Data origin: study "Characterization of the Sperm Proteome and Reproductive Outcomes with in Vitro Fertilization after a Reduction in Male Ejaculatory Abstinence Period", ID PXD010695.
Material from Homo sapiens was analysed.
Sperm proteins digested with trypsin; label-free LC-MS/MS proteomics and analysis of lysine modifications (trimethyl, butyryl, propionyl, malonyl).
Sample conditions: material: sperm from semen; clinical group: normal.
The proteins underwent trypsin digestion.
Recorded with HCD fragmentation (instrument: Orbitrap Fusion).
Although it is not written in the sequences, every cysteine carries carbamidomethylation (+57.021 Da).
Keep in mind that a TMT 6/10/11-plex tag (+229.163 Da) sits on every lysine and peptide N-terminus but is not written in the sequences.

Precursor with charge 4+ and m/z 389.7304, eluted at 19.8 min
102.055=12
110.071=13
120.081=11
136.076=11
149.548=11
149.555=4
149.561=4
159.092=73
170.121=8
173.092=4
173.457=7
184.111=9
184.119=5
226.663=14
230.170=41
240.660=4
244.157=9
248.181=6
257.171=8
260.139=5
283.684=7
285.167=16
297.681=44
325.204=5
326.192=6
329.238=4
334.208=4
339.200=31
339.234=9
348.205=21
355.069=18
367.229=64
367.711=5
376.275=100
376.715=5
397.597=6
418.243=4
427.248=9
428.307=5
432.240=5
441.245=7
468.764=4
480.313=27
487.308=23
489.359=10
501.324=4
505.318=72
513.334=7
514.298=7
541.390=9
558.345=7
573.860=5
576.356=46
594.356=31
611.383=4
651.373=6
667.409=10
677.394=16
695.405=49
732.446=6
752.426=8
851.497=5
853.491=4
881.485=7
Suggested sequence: HINTWVAEK
ID confidence: very high, 99%
Molecular formula: C66[13C]8H116N16[15N]2O18 | Calculated mass: 1554.8924 Da | Error: +0.1 ppm | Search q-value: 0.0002 | From protein: Serpin B6 (SERPINB6, P35237) | Location: 133-141 | Protein's organism: Homo sapiens | Precursor neutral mass: 1554.892 Da | Order not shown by the fragments: none
Assignments: 376.275: y1 | 505.318: y2 | 576.356: y3 | 367.229: b1 | 184.119: b1^2 | 480.313: b2 | 240.660: b2^2 | 594.356: b3 | 297.681: b3^2 | 695.405: b4 | 348.205: b4^2 | 881.485: b5 | 441.245: b5^2 | 487.308: y2-18 | 244.157: y2-18^2 | 558.345: y3-18 | 677.394: b4-18 | 339.200: b4-18^2 | 432.240: b5-18^2 | 339.234: a1 | 667.409: a4 | 853.491: a5 | 102.055: Imm-E | 110.071: Imm-H | 159.092: Imm-W | 230.170: intact tag